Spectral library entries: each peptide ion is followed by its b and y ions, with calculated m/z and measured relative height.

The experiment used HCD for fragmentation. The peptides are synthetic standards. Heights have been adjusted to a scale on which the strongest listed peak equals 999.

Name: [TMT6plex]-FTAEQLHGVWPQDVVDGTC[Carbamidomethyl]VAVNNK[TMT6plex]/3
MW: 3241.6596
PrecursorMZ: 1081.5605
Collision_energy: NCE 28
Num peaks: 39
376.276 100 y1
490.319 120 y2
528.787 190 b7++
549.323 40 b3
557.298 619 b8++
604.362 340 y3
606.832 999 b9++
678.366 260 b4
699.872 829 b10++
703.430 230 y4
748.398 90 b11++
774.467 400 y5
806.425 140 b5
812.428 210 b12++
869.941 639 b13++
873.536 150 y6
919.475 739 b14++
922.972 390 y15++
969.010 450 b15++
1016.012 290 y16++
1026.523 599 b16++
1033.566 190 y7
1055.034 50 b17++
1056.568 260 b7
1105.558 50 b18++
1113.589 110 b8
1134.614 70 y8
1185.573 120 b19++
1191.635 490 y9
1212.657 360 b9
1235.107 150 b20++
1270.626 140 b21++
1306.662 370 y10
1320.160 70 b22++
1398.737 370 b10
1405.731 230 y11
1504.799 80 y12
1619.826 60 y13
1844.937 150 y15

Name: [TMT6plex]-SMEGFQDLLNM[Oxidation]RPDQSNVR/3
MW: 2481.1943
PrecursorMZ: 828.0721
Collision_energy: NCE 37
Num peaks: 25
175.119 591 y1
274.187 82 y2
317.202 245 b1
388.230 61 y3
408.204 41 y7++
448.243 122 b2
475.262 102 y4
486.254 122 y8++
577.285 245 b3
603.321 999 y5
634.307 326 b4
718.348 61 y6
729.878 82 y12++
781.375 306 b5
787.391 41 y13++
815.401 612 y7
909.434 245 b6
940.448 61 b14++
971.502 20 y8
1024.461 754 b7
1105.014 20 b17++
1137.545 163 b8
1154.549 41 b18++
1250.629 61 b9
1364.672 41 b10

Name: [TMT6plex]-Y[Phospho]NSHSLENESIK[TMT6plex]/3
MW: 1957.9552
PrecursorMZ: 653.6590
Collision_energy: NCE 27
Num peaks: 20
376.276 559 y1
406.171 240 b4++
449.687 370 b5++
474.764 40 y6++
489.360 250 y2
506.229 310 b6++
570.750 999 b7++
574.822 50 y8++
576.392 729 y3
627.771 509 b8++
674.275 40 b3
692.293 899 b9++
705.434 240 y4
735.809 250 b10++
792.351 70 b11++
811.334 140 b4
819.477 410 y5
948.520 330 y6
1061.604 110 y7
1148.636 70 y8